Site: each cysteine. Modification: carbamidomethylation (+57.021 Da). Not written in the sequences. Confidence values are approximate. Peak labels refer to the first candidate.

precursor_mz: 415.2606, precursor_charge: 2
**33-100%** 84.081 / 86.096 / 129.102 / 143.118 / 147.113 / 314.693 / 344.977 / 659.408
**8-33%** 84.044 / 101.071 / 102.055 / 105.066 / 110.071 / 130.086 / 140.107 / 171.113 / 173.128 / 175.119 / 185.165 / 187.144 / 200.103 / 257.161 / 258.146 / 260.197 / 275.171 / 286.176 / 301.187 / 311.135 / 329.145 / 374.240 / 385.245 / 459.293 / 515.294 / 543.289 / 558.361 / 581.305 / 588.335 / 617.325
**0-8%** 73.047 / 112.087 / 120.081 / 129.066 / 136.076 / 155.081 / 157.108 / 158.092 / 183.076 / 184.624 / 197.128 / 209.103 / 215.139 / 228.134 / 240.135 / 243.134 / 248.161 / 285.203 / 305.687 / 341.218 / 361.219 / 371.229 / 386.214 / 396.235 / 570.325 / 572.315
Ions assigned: 147.113 = y1+ +K | 260.197 = y2+ +L | 374.240 = y3+ +N | 588.335 = y5+ +VD | 570.325 = b5+ | 129.102 = y1-H2O+ | 130.086 = y1-NH3+ | 84.081 = K-NH3 immonium | 86.096 = L/I immonium
Call: KIVDNLK (long shot, 30%); VAGLLTQK (long shot, 20%); KEIQALK (long shot, 10%); KLEQALK (long shot, 10%)
More than one peptide fits the precursor and some of the fragments.
Measured neutral mass: 828.507 Da

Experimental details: Organisms in this study: Escherichia coli and Homo sapiens. Experimental condition: strain: A549; material: cells; treatment: no fixation; dose: 1 mM labeling reagent; time: 30 min labeling; medium: Ham's F-12K with 10% FBS. The sample was digested using trypsin. The measurements used Orbitrap Eclipse as the mass spectrometer and HCD for fragmentation.